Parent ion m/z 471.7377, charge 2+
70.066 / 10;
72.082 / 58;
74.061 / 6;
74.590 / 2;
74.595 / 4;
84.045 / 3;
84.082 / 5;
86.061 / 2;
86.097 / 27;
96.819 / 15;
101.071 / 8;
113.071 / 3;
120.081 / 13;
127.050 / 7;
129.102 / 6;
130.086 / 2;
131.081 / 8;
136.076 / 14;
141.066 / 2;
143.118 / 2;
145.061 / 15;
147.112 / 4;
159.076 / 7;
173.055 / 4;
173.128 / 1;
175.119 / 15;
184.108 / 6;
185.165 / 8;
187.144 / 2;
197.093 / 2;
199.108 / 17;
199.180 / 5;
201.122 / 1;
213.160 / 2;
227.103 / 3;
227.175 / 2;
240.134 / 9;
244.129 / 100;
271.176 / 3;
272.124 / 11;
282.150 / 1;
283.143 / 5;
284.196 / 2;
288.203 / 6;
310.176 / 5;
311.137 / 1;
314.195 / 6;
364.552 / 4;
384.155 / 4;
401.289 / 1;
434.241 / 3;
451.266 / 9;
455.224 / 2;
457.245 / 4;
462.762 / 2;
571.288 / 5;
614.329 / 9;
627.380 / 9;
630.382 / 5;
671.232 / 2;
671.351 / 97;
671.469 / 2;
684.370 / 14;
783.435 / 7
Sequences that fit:
1) [Carbamidomethyl]-DVGYYLR 0.75
2) D[Carbamidomethyl]VGYYLR 0.15
The site of the modification is ambiguous.
Observed mass: 941.461 Da
What each peak is (first sequence):
mz,ion
244.129,a2
671.351,y5
72.082,imm(V)
86.097,imm(L/I)
175.119,y1
145.061,a1
136.076,imm(Y)
272.124,b2
451.266,y3
614.329,y4
288.203,y2
384.155,GYY internal
173.055,b1
434.241,y3-17
271.176,y2-17
311.137,b3-18

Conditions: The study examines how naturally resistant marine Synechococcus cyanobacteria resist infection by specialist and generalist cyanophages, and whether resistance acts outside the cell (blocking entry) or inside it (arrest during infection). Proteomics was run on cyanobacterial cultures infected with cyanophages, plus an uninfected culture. The protease here was trypsin. These are HCD spectra acquired on Q Exactive.